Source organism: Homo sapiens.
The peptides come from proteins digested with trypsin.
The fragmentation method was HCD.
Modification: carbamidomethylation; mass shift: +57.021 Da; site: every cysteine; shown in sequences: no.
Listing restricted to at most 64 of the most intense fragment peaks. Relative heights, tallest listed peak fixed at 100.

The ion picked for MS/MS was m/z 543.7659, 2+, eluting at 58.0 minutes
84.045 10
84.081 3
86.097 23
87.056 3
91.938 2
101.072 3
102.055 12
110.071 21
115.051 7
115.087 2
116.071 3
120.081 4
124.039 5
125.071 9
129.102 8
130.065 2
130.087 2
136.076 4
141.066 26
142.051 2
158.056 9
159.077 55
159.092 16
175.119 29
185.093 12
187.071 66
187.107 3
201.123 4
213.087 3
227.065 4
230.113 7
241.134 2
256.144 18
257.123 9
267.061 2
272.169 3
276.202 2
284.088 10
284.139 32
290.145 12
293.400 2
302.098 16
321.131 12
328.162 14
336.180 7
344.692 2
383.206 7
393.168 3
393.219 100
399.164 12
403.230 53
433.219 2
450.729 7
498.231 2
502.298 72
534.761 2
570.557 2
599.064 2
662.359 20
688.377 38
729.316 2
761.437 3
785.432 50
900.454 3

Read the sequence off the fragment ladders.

The neutral mass of the precursor (m/z 543.7659, 2+) is 1085.517 Da.

y series, read from the C-terminus, beginning at water plus a proton (19.018):
y1 175.119: +156.101 = R
y2 290.145: +115.026 = D
y3 403.230: +113.085 = L/I
y4 502.298: +99.068 = V
y5 688.377: +186.079 = W
y6 785.432: +97.055 = P
y7 900.454: +115.022 = D
From the last y ion to the intact peptide (MH+): 186.07 = maybe W, or A + D, or E + G; order not shown

b series, read from the N-terminus, starting from a proton (1.007):
b? 187.071: +186.064 = maybe W, or A + D, or E + G; order not shown
b? 302.098: +115.027 = D

That gives <gap 186.064>DPWVLDR; these steps do not settle the rest. I and L are not distinguished.

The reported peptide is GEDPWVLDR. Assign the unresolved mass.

Gap 186.064 -> GE (186.064)
Total: 1085.514 Da calculated, 1085.517 Da from the precursor.

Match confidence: very strong
Annotation: 84.045 -> imm E-H2O, 86.097 -> imm L/I, 102.055 -> imm E, 159.077 -> a(2), 159.092 -> imm W, 175.119 -> y(1), 185.093 -> DP-CO internal, 187.071 -> b(2), 213.087 -> DP internal, 256.144 -> PW-CO internal, 284.088 -> b(3)-H2O, 284.139 -> PW internal, 290.145 -> y(2), 302.098 -> b(3), 336.180 -> y(5)-NH3^2, 344.692 -> y(5)^2, 383.206 -> PWV internal, 393.219 -> y(6)^2, 399.164 -> DPW internal, 403.230 -> y(3), 450.729 -> y(7)^2, 498.231 -> DPWV internal, 502.298 -> y(4), 534.761 -> precursor-H2O^2, 688.377 -> y(5), 785.432 -> y(6), 900.454 -> y(7)